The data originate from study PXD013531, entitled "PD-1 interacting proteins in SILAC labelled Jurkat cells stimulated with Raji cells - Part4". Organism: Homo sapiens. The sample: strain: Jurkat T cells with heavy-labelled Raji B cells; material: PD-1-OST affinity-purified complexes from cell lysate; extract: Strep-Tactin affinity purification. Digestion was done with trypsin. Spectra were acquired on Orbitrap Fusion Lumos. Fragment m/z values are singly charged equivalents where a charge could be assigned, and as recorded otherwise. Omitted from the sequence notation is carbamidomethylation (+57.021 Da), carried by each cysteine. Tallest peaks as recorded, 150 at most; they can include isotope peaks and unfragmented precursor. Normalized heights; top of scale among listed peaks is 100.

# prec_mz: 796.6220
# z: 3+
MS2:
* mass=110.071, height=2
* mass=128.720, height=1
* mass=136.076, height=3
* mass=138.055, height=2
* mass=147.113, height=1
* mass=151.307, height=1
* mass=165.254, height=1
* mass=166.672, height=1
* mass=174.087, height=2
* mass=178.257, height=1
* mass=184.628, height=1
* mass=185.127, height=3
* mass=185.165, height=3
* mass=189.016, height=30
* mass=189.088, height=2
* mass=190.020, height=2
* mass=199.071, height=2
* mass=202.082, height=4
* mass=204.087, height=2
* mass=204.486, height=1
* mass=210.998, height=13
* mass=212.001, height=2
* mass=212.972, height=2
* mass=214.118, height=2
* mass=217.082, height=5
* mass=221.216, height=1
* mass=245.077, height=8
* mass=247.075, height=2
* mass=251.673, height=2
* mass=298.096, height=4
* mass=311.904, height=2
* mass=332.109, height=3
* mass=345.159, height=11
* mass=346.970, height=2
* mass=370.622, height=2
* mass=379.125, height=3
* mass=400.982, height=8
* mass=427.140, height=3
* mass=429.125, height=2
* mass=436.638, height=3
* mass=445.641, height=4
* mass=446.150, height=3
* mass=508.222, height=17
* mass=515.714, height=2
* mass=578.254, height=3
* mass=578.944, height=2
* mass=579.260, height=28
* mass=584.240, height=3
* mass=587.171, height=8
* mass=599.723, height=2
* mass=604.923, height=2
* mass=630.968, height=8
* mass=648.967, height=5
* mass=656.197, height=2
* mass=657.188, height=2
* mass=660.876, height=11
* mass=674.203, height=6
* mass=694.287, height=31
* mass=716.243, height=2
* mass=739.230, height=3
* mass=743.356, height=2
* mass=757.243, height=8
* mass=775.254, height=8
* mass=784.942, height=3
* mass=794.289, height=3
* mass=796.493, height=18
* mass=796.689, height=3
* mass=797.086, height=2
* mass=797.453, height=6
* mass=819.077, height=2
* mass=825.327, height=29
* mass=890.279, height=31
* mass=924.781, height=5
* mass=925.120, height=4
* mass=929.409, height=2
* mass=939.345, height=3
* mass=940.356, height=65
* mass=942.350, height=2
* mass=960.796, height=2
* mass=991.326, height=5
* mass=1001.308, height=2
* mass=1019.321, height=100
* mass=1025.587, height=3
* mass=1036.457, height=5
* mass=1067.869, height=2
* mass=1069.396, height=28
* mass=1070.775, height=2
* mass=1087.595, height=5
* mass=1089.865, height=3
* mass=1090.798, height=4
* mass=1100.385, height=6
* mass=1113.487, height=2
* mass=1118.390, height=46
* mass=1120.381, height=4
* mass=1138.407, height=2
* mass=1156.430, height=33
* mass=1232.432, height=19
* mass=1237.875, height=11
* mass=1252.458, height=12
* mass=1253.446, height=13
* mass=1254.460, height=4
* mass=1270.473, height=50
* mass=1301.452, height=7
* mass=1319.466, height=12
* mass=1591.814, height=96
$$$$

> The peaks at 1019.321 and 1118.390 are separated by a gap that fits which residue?
Delta = 99.069; match: valine (V) (residue mass 99.068).

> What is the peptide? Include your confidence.
HCECSTDEVNSEDMDAYCR[+10.0083], probability 0.99

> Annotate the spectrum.
1019.321 b8
940.356 y7
1270.473 y10
1118.390 b9
1156.430 y9
694.287 y5
890.279 b7
825.327 y6
579.260 y4
1069.396 y8
1232.432 b10
508.222 y3
1253.446 y10-NH3
1252.458 y10-H2O
1319.466 b11
345.159 y2
245.077 internal DE
775.254 b6
587.171 b4
757.243 b6-H2O
1301.452 b11-H2O
1100.385 b9-H2O
674.203 b5
217.082 internal TD
991.326 a8
298.096 b2
445.641 b7++
202.082 internal NS
332.109 internal SED
427.140 b3
436.638 b7-H2O++
379.125 b6-H2O++
185.127 y1
136.076 imm(Y)
446.150 internal NSED
1001.308 b8-H2O
174.087 internal NS-CO
110.071 imm(H)
716.243 b12-NH3++
656.197 b5-H2O
247.075 internal DM
189.088 internal ST
214.118 internal VN
199.071 internal TD-H2O

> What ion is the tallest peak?
m/z 1019.321 = b8; the first 8 residues (HCECSTDE), charge 1+.

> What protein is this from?
Integrin beta-1 (ITGB1, P05556), residues 499 to 517.

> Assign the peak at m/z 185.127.
At m/z 185.127: y1, corresponding to the last residue (R), charge 1+.

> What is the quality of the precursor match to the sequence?
The m/z should be 796.6217 in theory, so the error is +0.3 ppm.